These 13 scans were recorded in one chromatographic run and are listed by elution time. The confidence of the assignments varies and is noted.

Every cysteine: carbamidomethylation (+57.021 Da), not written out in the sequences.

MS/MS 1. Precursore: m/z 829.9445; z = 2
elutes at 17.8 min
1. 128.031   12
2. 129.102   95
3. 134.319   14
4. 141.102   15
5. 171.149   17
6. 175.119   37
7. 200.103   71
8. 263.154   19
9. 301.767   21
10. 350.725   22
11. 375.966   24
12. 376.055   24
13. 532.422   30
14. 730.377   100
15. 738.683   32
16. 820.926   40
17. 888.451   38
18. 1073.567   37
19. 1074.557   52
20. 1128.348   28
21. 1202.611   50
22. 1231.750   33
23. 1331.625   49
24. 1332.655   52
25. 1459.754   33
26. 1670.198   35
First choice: VVKEEGKENDLLER selected as M+1 [90%]
Mods: none | Calculated monoisotopic mass: 1656.8683 Da | Backbone bonds with an ion: 5 of 13 | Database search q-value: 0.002 | Observed mass: 1657.874 Da (M+1 peak)
Explained peaks: 175.119 is y1 +R; 888.451 is y7; 1073.567 is y9 +GK; 1202.611 is y10 +E; 1459.754 is y12 +KE; 730.377 is y12^2+; 171.149 is a2; 820.926 is p-NH3^2+

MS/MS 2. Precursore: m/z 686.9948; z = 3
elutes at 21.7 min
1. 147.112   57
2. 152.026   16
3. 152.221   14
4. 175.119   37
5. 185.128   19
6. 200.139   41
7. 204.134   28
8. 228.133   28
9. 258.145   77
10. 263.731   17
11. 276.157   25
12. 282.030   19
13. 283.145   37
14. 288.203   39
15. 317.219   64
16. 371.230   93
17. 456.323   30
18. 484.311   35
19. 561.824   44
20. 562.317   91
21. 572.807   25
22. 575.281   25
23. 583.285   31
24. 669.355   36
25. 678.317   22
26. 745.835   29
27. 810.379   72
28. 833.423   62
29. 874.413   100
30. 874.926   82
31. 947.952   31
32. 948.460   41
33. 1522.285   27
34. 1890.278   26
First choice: YFKEEEQRDPSMTEIR selected as M+1 [99%]
Mods: none | Calculated monoisotopic mass: 2056.9524 Da | Backbone bonds with an ion: 8 of 15 | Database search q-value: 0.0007 | Observed mass: 2057.963 Da (M+1 peak)
Explained peaks: 175.119 is y1 +R; 288.203 is y2 +I; 833.423 is y7; 948.460 is y8 +D; 745.835 is y12^2+; 810.379 is y13^2+ +E; 874.413 is y14^2+ +K; 583.285 is y14^3+; 947.952 is y15^2+ +F; 283.145 is a2

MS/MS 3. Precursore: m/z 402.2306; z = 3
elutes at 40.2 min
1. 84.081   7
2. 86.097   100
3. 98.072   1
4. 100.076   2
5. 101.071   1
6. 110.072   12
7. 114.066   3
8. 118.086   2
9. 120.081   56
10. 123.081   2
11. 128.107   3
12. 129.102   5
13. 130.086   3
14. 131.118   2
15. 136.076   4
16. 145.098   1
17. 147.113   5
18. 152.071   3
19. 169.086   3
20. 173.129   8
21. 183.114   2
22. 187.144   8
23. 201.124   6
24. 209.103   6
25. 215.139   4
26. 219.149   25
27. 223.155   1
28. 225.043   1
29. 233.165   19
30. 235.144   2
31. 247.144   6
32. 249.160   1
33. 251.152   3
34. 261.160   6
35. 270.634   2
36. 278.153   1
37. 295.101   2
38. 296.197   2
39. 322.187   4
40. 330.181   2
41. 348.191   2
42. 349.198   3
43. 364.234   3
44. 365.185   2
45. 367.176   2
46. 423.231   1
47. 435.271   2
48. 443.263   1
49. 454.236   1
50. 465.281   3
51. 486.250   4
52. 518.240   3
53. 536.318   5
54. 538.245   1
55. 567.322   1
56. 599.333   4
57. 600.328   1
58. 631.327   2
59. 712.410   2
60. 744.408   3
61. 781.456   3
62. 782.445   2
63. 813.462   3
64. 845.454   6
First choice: IFVTLLH[Oxidation]AM[Oxidation]K [75%]; alternatively other [25%]
Observed mass: 1203.670 Da
Explained peaks: 147.113 is y1 +K; 365.185 is y3 +AM[Oxidation]; 518.240 is y4 +H[Oxidation]; 631.327 is y5 +L; 744.408 is y6 +L; 845.454 is y7 +T; 423.231 is y7^2+; 261.160 is b2 +IF; 129.102 is y1-H2O; 130.086 is y1-NH3; 567.322 is y5-CH4SO; 781.456 is y7-CH4SO; 443.263 is b4-H2O; 233.165 is a2; 173.129 is int VT-CO; 183.114 is int VT-H2O; 187.144 is int TL-CO; 201.124 is int VT; 215.139 is int TL; 219.149 is int FV-CO; 247.144 is int FV; 330.181 is int FVT-H2O; 348.191 is int FVT; 84.081 is immonium K-NH3; 86.097 is immonium L/I; 110.072 is immonium H; 120.081 is immonium F

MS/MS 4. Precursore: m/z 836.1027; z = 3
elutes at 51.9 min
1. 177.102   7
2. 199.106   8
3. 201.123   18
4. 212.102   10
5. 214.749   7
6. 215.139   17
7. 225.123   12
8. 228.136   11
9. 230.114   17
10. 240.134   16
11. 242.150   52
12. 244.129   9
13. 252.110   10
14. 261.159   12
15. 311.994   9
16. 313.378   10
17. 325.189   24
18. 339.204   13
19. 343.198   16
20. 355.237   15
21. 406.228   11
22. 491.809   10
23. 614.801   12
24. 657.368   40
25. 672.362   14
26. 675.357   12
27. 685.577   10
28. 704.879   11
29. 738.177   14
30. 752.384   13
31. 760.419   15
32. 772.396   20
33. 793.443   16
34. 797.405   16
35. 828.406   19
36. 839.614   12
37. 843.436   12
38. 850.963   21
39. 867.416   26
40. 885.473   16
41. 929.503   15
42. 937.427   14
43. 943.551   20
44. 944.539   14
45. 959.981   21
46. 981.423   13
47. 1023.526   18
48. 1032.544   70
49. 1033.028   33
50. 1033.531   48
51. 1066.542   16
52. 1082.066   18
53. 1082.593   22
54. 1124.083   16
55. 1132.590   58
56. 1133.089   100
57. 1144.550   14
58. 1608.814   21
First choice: IQTVFTDDRGQIVFLDTPGINR selected as M+1 [90%]
Mods: none | Calculated monoisotopic mass: 2504.3023 Da | Backbone bonds with an ion: 8 of 21 | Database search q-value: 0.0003 | Observed mass: 2505.286 Da (M+1 peak)
Explained peaks: 657.368 is y6; 772.396 is y7 +D; 885.473 is y8 +L; 1032.544 is y9 +F; 793.443 is y14^2+; 850.963 is y15^2+ +D; 1082.066 is y19^2+; 1132.590 is y20^2+ +T; 242.150 is b2 +IQ; 343.198 is b3 +T; 1023.526 is y18-H2O^2+; 1124.083 is y20-NH3^2+; 225.123 is b2-NH3; 325.189 is b3-H2O; 1133.089 is y20^2+ 13C

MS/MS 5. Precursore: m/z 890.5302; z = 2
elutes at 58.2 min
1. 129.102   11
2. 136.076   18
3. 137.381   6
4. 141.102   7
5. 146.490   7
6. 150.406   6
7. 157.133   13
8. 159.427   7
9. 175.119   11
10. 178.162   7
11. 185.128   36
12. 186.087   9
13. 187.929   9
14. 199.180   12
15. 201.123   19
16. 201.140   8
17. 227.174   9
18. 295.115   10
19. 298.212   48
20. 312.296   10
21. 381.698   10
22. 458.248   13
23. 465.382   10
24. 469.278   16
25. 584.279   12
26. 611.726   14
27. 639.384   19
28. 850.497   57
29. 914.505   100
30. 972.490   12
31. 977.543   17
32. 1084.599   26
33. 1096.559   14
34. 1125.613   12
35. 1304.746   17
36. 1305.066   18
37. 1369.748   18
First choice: AILIGGGIGIPPM[Oxidation]LELAK selected as M+1 [50%]; alternatively other [50%]
Observed mass: 1779.046 Da (M+1 peak)
Explained peaks: 914.505 is y8; 1084.599 is y10 +GI; 185.128 is b2 +AI; 298.212 is b3 +L; 129.102 is y1-H2O; 201.123 is y2-NH3; 850.497 is y8-CH4SO; 157.133 is a2; 584.279 is int PPM[Oxidation]LE

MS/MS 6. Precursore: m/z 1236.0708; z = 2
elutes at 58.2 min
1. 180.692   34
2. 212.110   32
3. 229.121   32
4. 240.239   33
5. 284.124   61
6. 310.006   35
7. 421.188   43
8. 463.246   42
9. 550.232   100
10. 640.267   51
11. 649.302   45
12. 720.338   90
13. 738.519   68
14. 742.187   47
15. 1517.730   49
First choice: EIQDGDFFENEALLQAVENCK selected as M+2 [90%]
Mods: only the fixed ones | Calculated monoisotopic mass: 2468.1166 Da | Backbone bonds with an ion: 5 of 20 | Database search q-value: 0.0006 | Observed mass: 2470.127 Da (M+2 peak)
Explained peaks: 421.188 is y3 +NCK; 550.232 is y4 +E; 649.302 is y5 +V; 720.338 is y6 +A; 1517.730 is y13; 640.267 is b6-H2O; 229.121 is int VE

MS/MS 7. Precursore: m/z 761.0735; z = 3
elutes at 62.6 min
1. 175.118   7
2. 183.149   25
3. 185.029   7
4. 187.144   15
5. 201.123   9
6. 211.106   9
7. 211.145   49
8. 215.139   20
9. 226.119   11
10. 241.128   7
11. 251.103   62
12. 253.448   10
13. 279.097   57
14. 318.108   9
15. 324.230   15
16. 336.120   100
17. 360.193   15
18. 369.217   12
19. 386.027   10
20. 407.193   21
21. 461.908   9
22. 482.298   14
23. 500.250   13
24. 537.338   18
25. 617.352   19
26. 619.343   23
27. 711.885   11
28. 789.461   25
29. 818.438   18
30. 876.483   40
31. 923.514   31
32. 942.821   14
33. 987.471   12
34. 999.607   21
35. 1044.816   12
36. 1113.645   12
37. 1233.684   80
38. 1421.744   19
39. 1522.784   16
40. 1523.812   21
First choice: DYGVPLITGMPFISGIGADKTK selected as M+1 [90%]
Mods: none | Calculated monoisotopic mass: 2279.1872 Da | Backbone bonds with an ion: 10 of 21 | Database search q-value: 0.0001 | Observed mass: 2280.199 Da (M+1 peak)
Explained peaks: 619.343 is y6; 789.461 is y8 +GI; 876.483 is y9 +S; 1233.684 is y12 +PFI; 617.352 is y12^2+; 1421.744 is y14 +GM; 1522.784 is y15 +T; 818.438 is y16^2+ +I; 923.514 is y18^2+ +PL; 279.097 is b2 +DY; 336.120 is b3 +G; 318.108 is b3-H2O; 251.103 is a2; 183.149 is int PL-CO; 187.144 is int IT-CO; 201.123 is int IS; 211.145 is int PL; 215.139 is int IT; 324.230 is int PLI; 482.298 is int PLITG

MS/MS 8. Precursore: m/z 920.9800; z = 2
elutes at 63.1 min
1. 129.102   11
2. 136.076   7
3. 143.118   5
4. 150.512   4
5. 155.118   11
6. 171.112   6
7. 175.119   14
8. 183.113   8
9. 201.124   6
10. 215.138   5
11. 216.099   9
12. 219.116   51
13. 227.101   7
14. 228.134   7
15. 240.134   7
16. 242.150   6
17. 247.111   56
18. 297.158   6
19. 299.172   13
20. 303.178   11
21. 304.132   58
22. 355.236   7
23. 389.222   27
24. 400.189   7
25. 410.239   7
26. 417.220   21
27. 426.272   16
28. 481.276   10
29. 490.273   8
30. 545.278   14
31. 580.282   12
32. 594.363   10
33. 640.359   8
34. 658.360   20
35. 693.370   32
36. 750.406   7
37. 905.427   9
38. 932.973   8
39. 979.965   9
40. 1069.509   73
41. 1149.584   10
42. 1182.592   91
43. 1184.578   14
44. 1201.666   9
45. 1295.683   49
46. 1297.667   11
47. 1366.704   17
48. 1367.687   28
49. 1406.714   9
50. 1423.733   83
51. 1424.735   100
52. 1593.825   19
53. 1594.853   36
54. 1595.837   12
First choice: M[Oxidation]VGIGAIIFNDLYNQR selected as M+1 [99%]
Mods: oxidation on M1 | Calculated monoisotopic mass: 1838.9349 Da | Backbone bonds with an ion: 12 of 15 | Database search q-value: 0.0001 | Observed mass: 1839.945 Da (M+1 peak)
Explained peaks: 175.119 is y1 +R; 303.178 is y2 +Q; 580.282 is y4 +YN; 693.370 is y5 +L; 1069.509 is y8 +FND; 1182.592 is y9 +I; 1295.683 is y10 +I; 1366.704 is y11 +A; 1593.825 is y14 +GIG; 247.111 is b2 +M[Oxidation]V; 304.132 is b3 +G; 417.220 is b4 +I; 545.278 is b6 +GA; 658.360 is b7 +I; 1423.733 is b13; 400.189 is y3-NH3; 183.113 is b2-CH4SO; 240.134 is b3-CH4SO; 410.239 is b5-CH4SO; 481.276 is b6-CH4SO; 594.363 is b7-CH4SO; 640.359 is b7-H2O; 1406.714 is b13-NH3; 219.116 is a2; 389.222 is a4; 143.118 is int GI-CO; 171.112 is int GI; 228.134 is int GIG; 242.150 is int IGA; 299.172 is int GIGA; 355.236 is int IGAI; 136.076 is immonium Y; 1424.735 is b13 13C

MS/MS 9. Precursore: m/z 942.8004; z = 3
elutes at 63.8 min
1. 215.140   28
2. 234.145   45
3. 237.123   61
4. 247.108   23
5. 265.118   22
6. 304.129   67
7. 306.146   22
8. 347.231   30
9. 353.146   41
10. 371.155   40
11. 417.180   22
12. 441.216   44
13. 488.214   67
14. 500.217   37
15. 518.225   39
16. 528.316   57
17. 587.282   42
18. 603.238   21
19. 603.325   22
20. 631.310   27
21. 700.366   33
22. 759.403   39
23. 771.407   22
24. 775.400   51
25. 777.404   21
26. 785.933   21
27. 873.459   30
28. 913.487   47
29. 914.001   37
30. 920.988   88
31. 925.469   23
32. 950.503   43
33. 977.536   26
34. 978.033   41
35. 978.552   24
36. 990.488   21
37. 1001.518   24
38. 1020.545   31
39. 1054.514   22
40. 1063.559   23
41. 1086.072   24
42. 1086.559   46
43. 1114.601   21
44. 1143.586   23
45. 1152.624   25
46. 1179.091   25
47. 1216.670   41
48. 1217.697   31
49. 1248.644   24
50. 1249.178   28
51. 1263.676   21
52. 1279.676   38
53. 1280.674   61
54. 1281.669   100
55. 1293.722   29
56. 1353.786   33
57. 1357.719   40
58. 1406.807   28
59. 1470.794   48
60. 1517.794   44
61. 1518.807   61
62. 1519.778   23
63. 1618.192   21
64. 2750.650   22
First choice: YTGFADMDVANAVLGGEHGVM[Oxidation]LTILSK selected as M+1 [85%]; alternatively YTGFADMDVANAVLGGEH[Oxidation]GVMLTILSK selected as M+1 [5%]
Mods: oxidation on M21 | Calculated monoisotopic mass: 2824.3776 Da | Backbone bonds with an ion: 10 of 26 | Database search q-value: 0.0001 | Observed mass: 2825.379 Da (M+1 peak)
Explained peaks (best match): 234.145 is y2 +SK; 347.231 is y3 +L; 1357.719 is y13; 1470.794 is y14 +L; 913.487 is y18^2+; 1020.545 is y20^2+ +DV; 1086.072 is y21^2+ +M; 1143.586 is y22^2+ +D; 1179.091 is y23^2+ +A; 265.118 is b2 +YT; 1293.722 is y13-CH4SO; 1406.807 is y14-CH4SO; 247.108 is b2-H2O; 304.129 is b3-H2O; 237.123 is a2; 306.146 is int TGF; 417.180 is int MDVA

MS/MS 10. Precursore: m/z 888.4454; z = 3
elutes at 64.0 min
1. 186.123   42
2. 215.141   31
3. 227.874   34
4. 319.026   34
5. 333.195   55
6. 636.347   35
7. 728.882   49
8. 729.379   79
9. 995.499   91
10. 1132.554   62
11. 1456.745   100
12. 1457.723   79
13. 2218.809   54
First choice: GKGMEILANYEPNLHFISEWWK selected as M+1 [60%]; alternatively other [40%]
Observed mass: 2662.314 Da (M+1 peak)
Explained peaks: 333.195 is y2 +WK; 995.499 is y7; 1132.554 is y8 +H; 1456.745 is y11 +PNL; 728.882 is y11^2+; 186.123 is b2 +GK; 729.379 is y11^2+ 13C

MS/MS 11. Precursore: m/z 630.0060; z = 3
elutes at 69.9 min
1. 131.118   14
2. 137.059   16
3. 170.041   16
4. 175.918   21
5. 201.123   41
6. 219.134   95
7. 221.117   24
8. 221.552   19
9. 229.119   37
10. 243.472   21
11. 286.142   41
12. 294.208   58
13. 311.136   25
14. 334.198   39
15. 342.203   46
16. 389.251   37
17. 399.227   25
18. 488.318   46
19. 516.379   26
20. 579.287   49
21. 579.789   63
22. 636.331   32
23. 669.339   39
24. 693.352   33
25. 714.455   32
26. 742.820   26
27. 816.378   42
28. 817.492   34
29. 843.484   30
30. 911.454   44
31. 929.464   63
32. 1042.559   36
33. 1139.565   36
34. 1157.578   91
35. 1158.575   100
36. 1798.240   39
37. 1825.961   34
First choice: EAQTKEEILDIIGDLTV selected as M+1 [90%]
Mods: none | Calculated monoisotopic mass: 1885.9884 Da | Backbone bonds with an ion: 5 of 16 | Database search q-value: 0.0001 | Observed mass: 1886.996 Da (M+1 peak)
Explained peaks: 219.134 is y2 +TV; 816.378 is b7; 929.464 is b8 +I; 1042.559 is b9 +L; 1157.578 is b10 +D; 579.287 is b10^2+; 201.123 is y2-H2O; 311.136 is b3-H2O; 911.454 is b8-H2O; 1139.565 is b10-H2O; 286.142 is int IGD; 342.203 is int ILD; 399.227 is int DIIG; 579.789 is b10^2+ 13C; 1158.575 is b10 13C

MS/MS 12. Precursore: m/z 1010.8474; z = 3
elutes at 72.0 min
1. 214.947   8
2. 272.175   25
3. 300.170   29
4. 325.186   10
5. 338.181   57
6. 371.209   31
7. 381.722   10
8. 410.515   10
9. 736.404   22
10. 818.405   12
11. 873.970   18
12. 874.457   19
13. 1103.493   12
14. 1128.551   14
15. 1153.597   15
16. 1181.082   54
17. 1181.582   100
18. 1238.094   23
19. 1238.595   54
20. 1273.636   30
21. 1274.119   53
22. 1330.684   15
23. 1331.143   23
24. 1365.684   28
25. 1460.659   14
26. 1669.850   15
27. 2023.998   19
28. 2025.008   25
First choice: WLALANPELCDLIQDNVRGDLLGDYR selected as M+1 [85%]; alternatively other [15%]
Mods: only the fixed ones | Calculated monoisotopic mass: 3028.5077 Da | Backbone bonds with an ion: 8 of 25 | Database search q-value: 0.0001 | Observed mass: 3029.520 Da (M+1 peak)
Explained peaks: 338.181 is y2 +YR; 736.404 is y6; 873.970 is y15^2+; 1181.082 is y20^2+; 1238.094 is y21^2+ +N; 1273.636 is y22^2+ +A; 1365.684 is y24^2+ +AL; 300.170 is b2 +WL; 371.209 is b3 +A; 272.175 is a2; 1181.582 is y20^2+ 13C; 1238.595 is y21^2+ 13C

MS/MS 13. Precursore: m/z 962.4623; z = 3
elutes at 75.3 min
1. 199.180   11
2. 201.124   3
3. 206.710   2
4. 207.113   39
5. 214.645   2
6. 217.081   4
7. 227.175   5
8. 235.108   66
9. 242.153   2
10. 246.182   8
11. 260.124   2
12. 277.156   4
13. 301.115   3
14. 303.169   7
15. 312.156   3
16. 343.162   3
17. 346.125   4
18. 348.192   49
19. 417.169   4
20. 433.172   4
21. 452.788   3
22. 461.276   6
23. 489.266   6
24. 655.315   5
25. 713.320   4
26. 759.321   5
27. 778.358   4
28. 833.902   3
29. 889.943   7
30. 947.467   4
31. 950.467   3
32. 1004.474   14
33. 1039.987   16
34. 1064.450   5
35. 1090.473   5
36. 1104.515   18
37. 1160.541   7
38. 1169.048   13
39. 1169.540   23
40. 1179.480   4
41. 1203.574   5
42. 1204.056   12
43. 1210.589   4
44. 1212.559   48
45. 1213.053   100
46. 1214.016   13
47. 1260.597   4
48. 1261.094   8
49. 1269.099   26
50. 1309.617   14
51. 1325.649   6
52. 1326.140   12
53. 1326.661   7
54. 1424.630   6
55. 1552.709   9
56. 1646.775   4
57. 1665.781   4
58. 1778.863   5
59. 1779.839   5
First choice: AYLISEEANDLLQDVREFCENEVK selected as M+1 [99%]
Mods: only the fixed ones | Calculated monoisotopic mass: 2883.3597 Da | Backbone bonds with an ion: 15 of 23 | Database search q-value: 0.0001 | Observed mass: 2884.365 Da (M+1 peak)
Explained peaks: 246.182 is y2 +VK; 489.266 is y4 +NE; 1309.617 is y10; 655.315 is y10^2+; 1424.630 is y11 +D; 1552.709 is y12 +Q; 1665.781 is y13 +L; 1778.863 is y14 +L; 889.943 is y14^2+; 947.467 is y15^2+ +D; 1004.474 is y16^2+ +N; 1039.987 is y17^2+ +A; 1104.515 is y18^2+ +E; 1169.048 is y19^2+ +E; 1212.559 is y20^2+ +S; 1269.099 is y21^2+ +I; 1325.649 is y22^2+ +L; 235.108 is b2 +AY; 348.192 is b3 +L; 461.276 is b4 +I; 1160.541 is y19-NH3^2+; 1204.056 is y20-NH3^2+; 1260.597 is y21-NH3^2+; 207.113 is a2; 199.180 is int LI-CO; 201.124 is int IS; 217.081 is int SE; 227.175 is int LI; 277.156 is int YL; 301.115 is int AND; 343.162 is int NDL; 346.125 is int SEE; 1169.540 is y19^2+ 13C; 1213.053 is y20^2+ 13C; 1261.094 is y21-NH3^2+ 13C; 1326.140 is y22^2+ 13C

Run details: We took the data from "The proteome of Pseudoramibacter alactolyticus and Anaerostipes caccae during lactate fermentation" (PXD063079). The study covers Anaerostipes caccae and Pseudoramibacter alactolyticus. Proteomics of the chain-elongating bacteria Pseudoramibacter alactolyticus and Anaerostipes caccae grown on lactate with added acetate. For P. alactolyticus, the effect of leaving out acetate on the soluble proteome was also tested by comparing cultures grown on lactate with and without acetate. Experimental condition: material: cells; time: mid-exponential phase. The sample was digested using trypsin. Mass spectrometer Q Exactive, fragmentation HCD.